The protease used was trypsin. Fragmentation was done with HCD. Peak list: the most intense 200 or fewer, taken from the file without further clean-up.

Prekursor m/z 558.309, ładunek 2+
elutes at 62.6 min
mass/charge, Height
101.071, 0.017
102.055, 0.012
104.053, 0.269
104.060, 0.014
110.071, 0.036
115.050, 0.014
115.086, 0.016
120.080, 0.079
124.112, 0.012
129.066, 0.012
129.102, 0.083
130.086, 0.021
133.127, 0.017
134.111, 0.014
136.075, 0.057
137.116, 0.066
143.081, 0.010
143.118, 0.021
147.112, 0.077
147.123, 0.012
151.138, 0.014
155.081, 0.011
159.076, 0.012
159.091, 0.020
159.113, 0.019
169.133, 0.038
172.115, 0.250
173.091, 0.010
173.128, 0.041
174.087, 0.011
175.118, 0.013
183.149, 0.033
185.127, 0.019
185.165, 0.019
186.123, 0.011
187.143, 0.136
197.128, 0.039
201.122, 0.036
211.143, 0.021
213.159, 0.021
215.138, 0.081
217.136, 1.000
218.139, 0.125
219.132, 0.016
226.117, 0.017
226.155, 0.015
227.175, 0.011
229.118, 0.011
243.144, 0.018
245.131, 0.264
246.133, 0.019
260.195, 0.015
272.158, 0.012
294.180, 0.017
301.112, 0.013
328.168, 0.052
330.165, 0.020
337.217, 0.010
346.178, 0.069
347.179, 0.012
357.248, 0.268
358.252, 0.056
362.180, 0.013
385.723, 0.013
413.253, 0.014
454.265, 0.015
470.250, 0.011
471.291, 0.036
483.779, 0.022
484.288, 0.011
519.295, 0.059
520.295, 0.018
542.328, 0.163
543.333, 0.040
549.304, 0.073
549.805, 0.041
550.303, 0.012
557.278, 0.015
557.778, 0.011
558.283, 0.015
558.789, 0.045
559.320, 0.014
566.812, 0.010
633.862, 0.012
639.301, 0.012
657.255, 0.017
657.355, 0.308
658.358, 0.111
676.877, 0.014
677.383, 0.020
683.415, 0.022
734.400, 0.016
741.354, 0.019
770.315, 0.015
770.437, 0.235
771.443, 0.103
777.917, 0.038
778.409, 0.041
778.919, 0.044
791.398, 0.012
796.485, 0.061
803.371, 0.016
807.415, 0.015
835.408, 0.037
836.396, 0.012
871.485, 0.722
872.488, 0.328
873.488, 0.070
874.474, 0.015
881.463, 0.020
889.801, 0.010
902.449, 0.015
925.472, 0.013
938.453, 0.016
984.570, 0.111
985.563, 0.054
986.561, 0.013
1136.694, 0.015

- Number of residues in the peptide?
  It contains 10 residues.

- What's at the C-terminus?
  The residue is lysine (K).

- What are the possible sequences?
  MLTLDANPLK 99%

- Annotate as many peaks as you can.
  M immonium	104.053
y1-H2O	129.102
y1-NH3	130.086
y1	147.112
internal PL-CO	183.149
internal LT-CO	187.143
internal LT-H2O	197.128
internal LD-CO	201.122
internal PL	211.143
internal LT	215.138
a2	217.136
a2 iso1	218.139
internal LD	229.118
b2	245.131
b2 iso1	246.133
y2	260.195
internal DAN	301.112
b3-H2O	328.168
internal TLD	330.165
b3	346.178
b3 iso1	347.179
y3	357.248
y3 iso1	358.252
y7++	385.723
y4-NH3	454.265
y4	471.291
y9-H2O++	483.779
y5	542.328
y5 iso1	543.333
precursor-H2O++	549.304
precursor-H2O++ iso1	549.805
precursor-H2O++ iso2	550.303
y6	657.355
y6 iso1	658.358
b7-H2O	741.354
y7	770.437
y7 iso1	771.443
y8	871.485
y8 iso1	872.488
y8 iso2	873.488
y9	984.570

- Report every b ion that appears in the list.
  b2 and b3.

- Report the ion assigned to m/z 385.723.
  m/z 385.723 represents y7++, namely the last 7 residues (LDANPLK), charge 2+.

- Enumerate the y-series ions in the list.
  y1, y2, y3, y4, y5, y6, y7, y8 and y9.

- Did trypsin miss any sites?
  None were missed.